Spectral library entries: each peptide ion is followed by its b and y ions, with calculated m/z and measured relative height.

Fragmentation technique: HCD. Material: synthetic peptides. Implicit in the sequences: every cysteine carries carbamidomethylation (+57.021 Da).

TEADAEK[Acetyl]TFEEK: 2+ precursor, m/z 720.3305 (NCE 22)
147.113 9 y(1)
231.098 83 b(2)
276.155 12 y(2)
302.135 27 b(3)
405.198 15 y(3)
417.162 23 b(4)
476.735 1 y(7)^2
488.199 13 b(5)
512.253 4 y(8)^2
552.266 17 y(4)
569.767 2 y(9)^2
605.285 41 y(10)^2
617.241 13 b(6)
653.314 35 y(5)
669.807 5 y(11)^2
787.347 13 b(7)
823.420 35 y(6)
888.395 9 b(8)
952.462 38 y(7)
1023.499 32 y(8)
1035.463 6 b(9)
1138.526 47 y(9)
1164.505 6 b(10)
1209.563 100 y(10)
1293.548 9 b(11)
1338.606 1 y(11)

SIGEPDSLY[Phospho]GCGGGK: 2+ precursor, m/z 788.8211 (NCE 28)
201.123 25 b(2)
258.145 19 b(3)
318.177 4 y(4)
387.187 12 b(4)
478.208 1 y(5)
535.229 11 y(6)
595.731 100 y(11)^2
688.763 4 y(13)^2
745.305 1 y(14)^2
778.259 14 y(7)
891.343 7 y(8)
978.375 18 y(9)
1093.402 6 y(10)
1190.455 87 y(11)
1376.519 14 y(13)

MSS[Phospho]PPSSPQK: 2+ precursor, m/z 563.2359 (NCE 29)
147.113 16 y(1)
219.080 22 b(2)
322.174 13 y(6)^2
370.701 48 y(7)^2
372.224 16 y(3)
386.078 19 b(3)
459.256 11 y(4)
546.288 18 y(5)
643.341 92 y(6)
740.394 100 y(7)
907.392 15 y(8)
994.424 19 y(9)

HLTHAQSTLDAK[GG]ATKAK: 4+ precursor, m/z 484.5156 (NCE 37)
147.113 46 y(1)
218.150 39 y(2)
245.132 45 b(4)^2
251.150 43 b(2)
280.651 12 b(5)^2
344.680 51 b(6)^2
346.245 19 y(3)
388.196 24 b(7)^2
416.256 11 y(7)^2
438.720 24 b(8)^2
447.293 40 y(4)
489.257 29 b(4)
518.330 100 y(5)
552.775 84 b(10)^2
560.294 29 b(5)
688.353 21 b(6)
760.468 13 y(6)
946.532 16 y(8)
1104.543 10 b(10)

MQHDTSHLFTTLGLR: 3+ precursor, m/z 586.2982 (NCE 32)
175.119 10 y(1)
260.106 13 b(2)
345.224 11 y(3)
397.165 7 b(3)
419.169 47 b(7)^2
458.309 12 y(4)
475.711 20 b(8)^2
512.192 3 b(4)
529.311 8 y(9)^2
549.245 4 b(9)^2
559.356 25 y(5)
572.827 3 y(10)^2
613.240 3 b(5)
623.351 5 y(11)^2
650.293 1 b(11)^2
660.404 64 y(6)
680.865 16 y(12)^2
700.272 11 b(6)
749.394 53 y(13)^2
807.472 100 y(7)
813.423 2 y(14)^2
837.331 12 b(7)
920.556 33 y(8)
950.415 1 b(8)
1057.615 6 y(9)
1144.647 5 y(10)
1245.695 7 y(11)
1360.722 4 y(12)

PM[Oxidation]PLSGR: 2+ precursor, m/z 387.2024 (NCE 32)
175.119 26 y(1)
245.095 29 b(2)
265.158 6 y(5)^2
319.172 7 y(3)
338.676 3 y(6)^2
432.257 9 y(4)
529.309 100 y(5)
676.345 5 y(6)

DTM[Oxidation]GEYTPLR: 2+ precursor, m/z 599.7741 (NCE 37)
175.119 30 y(1)
217.082 10 b(2)
288.203 4 y(2)
364.117 7 b(3)
385.256 60 y(3)
421.139 5 b(4)
486.303 36 y(4)
491.737 1 y(8)^2
550.181 1 b(5)
649.367 78 y(5)
778.409 22 y(6)
835.431 100 y(7)
982.466 6 y(8)

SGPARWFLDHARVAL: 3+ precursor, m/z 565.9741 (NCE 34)
132.102 43 y(1)
145.061 24 b(2)
203.139 8 y(2)
242.114 5 b(3)
313.151 2 b(4)
328.169 4 b(6)^2
333.706 91 y(6)^2
391.219 25 y(7)^2
401.703 9 b(7)^2
447.761 8 y(8)^2
458.245 1 b(8)^2
458.309 19 y(4)
469.252 21 b(5)
521.296 3 y(9)^2
529.346 100 y(5)
584.288 11 b(10)^2
614.335 5 y(10)^2
619.807 4 b(11)^2
655.331 17 b(6)
666.405 98 y(6)
692.386 7 y(11)^2
697.857 16 b(12)^2
727.904 15 y(12)^2
747.392 7 b(13)^2
776.431 54 y(13)^2
781.432 77 y(7)
782.910 11 b(14)^2
802.399 41 b(7)
804.942 23 y(14)^2
894.516 21 y(8)
915.484 10 b(8)
1030.510 52 b(9)
1041.584 4 y(9)
1227.663 2 y(10)

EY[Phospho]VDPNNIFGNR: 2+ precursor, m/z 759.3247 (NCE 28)
175.119 5 y(1)
289.162 3 y(2)
346.183 20 y(3)
373.080 21 b(2)
466.241 15 y(8)^2
472.148 7 b(3)
493.252 45 y(4)
523.754 2 y(9)^2
587.175 9 b(4)
606.336 11 y(5)
720.379 10 y(6)
834.422 6 y(7)
931.474 100 y(8)
1025.398 4 b(8)
1046.501 32 y(9)
1145.570 17 y(10)